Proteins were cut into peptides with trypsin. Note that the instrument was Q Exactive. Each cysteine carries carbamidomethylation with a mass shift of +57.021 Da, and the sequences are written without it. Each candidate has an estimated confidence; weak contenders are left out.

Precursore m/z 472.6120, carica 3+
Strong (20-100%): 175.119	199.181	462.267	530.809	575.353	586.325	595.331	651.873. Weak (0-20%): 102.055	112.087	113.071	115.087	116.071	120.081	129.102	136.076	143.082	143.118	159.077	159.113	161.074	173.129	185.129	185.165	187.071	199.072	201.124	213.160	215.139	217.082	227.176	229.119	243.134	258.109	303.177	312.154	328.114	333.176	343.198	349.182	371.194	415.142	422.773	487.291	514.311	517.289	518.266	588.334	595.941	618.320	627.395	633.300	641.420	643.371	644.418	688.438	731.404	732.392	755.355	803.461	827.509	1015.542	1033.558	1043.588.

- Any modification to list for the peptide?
  No, there is none to report.

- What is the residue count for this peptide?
  Residue count: 12.

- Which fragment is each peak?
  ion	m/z
E immonium	102.055
R-NH3 immonium	112.087
int. SL-CO	173.129
y1	175.119
int. ES-H2O	199.072
a2	199.181
int. SL	201.124
int. IT	215.139
int. ES	217.082
b2	227.176
int. LE	243.134
y7^2	422.773
y8^2	487.291
y4-NH3	514.311
y9^2	530.809
y10-H2O^2	586.325
y10^2	595.331
y5-NH3	627.395
y5	644.418
y11^2	651.873
y7-NH3	827.509
y9-NH3	1043.588

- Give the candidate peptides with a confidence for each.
  ILESESLITVRR
Confidence in the match: very high, 99%
Probable second peptide in the scan: AADLLLSSR, 2+, precursor 473.27. Ions: b2 143.082, b3 258.109, y3 349.182, b4 371.194, y4 462.267, y5 575.353, y6 688.438, y7 803.461